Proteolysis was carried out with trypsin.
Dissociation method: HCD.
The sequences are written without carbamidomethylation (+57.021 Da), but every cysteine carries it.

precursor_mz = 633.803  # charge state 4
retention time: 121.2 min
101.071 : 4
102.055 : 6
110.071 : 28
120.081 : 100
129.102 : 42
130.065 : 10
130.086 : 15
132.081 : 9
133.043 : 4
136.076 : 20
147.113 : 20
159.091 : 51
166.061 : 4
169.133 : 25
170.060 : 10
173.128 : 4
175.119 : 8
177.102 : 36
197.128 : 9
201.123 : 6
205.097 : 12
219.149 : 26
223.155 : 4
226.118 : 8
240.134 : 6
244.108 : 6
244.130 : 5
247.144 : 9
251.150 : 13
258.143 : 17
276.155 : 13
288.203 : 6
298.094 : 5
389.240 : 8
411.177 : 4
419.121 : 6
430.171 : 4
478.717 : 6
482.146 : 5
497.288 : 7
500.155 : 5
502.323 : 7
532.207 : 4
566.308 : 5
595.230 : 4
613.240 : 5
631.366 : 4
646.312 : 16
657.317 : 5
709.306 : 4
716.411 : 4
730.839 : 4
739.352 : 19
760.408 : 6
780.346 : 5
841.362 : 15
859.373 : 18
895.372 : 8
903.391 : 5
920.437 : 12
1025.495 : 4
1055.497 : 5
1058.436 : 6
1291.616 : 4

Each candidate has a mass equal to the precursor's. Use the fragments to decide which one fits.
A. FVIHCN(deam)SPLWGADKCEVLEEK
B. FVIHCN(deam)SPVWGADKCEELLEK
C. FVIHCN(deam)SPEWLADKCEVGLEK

Candidate B.

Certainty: high, 99%
Assigned peaks: 102.055 imm. E; 110.071 imm. H; 120.081 imm. F; 129.102 y1-H2O; 130.086 y1-NH3; 133.043 imm. C(cam); 147.113 y1; 159.091 imm. W; 169.133 int. PV-CO; 197.128 int. PV; 219.149 a2; 223.155 int. IH-CO; 244.108 int. WG; 244.130 int. DK; 247.144 b2; 251.150 int. IH; 258.143 y2-H2O; 276.155 y2; 298.094 int. HC; 389.240 y3; 411.177 int. IHC; 419.121 int. CEE; 430.171 int. WGAD; 478.717 b8++; 497.288 b4; 500.155 int. HCN(deam)S; 502.323 y4; 532.207 int. CEEL; 631.366 y5; 646.312 y11++; 657.317 b5; 730.839 y12-NH3++; 739.352 y12++; 760.408 y6; 841.362 b7-H2O; 859.373 b7; 920.437 y7; 1055.497 b9; 1291.616 y11